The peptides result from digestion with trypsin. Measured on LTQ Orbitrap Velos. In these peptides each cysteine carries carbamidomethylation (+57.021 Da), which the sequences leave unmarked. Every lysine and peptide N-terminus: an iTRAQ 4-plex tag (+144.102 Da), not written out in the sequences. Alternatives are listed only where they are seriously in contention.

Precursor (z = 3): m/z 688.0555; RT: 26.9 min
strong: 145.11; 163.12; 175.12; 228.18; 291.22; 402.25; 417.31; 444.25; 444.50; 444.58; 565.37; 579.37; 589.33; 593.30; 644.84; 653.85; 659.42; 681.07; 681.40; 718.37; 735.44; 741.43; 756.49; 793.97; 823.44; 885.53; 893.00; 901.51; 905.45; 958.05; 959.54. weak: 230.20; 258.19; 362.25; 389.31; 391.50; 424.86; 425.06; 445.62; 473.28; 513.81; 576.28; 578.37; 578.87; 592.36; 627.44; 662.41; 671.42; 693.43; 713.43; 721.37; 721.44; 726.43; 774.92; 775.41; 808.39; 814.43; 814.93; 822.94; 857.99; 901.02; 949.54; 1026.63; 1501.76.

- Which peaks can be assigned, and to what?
  whole tag at 145.11 | y1 at 175.12 | a1 at 389.31 | int(EK) at 402.25 | b1 at 417.31 | y5-NH3 at 576.28 | b6^2 at 579.37 | y9^2 at 589.33 | y5 at 593.30 | b3 at 627.44 | y10-H2O^2 at 644.84 | y10^2 at 653.85 | b8-H2O^2 at 662.41 | y11^2 at 718.37 | b9-H2O^2 at 726.43 | b9^2 at 735.44 | int(PLEEK) at 741.43 | b4 at 756.49 | y12^2 at 774.92 | y12^2+i at 775.41 | y13-H2O^2 at 814.43 | y13-NH3^2 at 814.93 | y13^2 at 823.44 | b5 at 885.53 | y8 at 905.45

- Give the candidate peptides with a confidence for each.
  1. KPLEEKPSQPYSAR, 99%

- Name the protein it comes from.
  Protocadherin Fat 1 (FAT1, Q14517), residues 4346 to 4359.

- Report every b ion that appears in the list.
  b1, b3, b4, b5, b6 and b9.

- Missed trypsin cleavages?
  There are none.

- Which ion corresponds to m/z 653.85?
  The peak at m/z 653.85 is y10^2: the last 10 residues (EKPSQPYSAR), charge 2+.